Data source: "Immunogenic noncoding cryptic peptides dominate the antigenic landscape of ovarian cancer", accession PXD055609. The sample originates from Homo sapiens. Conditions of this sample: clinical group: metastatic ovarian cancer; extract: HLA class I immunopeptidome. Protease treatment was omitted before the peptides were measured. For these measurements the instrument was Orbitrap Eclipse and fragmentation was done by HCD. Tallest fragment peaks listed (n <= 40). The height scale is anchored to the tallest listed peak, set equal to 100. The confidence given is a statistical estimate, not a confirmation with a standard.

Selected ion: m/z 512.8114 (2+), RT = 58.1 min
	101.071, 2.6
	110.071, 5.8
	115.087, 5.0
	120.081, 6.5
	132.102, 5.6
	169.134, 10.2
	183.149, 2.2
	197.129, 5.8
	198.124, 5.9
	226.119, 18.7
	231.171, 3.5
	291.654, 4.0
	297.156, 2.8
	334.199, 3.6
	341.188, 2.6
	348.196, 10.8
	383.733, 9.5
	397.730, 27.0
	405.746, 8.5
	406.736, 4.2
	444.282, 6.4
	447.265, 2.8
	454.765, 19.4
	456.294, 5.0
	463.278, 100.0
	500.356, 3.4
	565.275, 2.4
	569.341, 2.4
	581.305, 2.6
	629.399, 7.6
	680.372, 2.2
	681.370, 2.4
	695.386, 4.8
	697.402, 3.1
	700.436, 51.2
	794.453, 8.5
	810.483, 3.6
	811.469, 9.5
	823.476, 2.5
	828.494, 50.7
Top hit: VPQAERIVL (99%)
Modified residues: none
Calculated mass: 1023.6077 Da
Bonds covered: 8 of 8
Protein's organism: Homo sapiens
Observed mass: 1023.608 Da
Order not shown by the fragments: none
Peak assignments:
mz,ion
132.10,y1
231.17,y2
500.36,y4
629.40,y5
700.44,y6
828.49,y7
463.28,y8^2
197.13,b2
681.37,b6
341.19,b6^2
794.45,b7
397.73,b7^2
447.27,b8^2
810.48,y7-H2O
811.47,y7-NH3
405.75,y7-H2O^2
454.77,y8-NH3^2
169.13,a2
198.12,internal PQ-CO
226.12,internal PQ
297.16,internal PQA
695.39,internal PQAERI
101.07,imm(Q)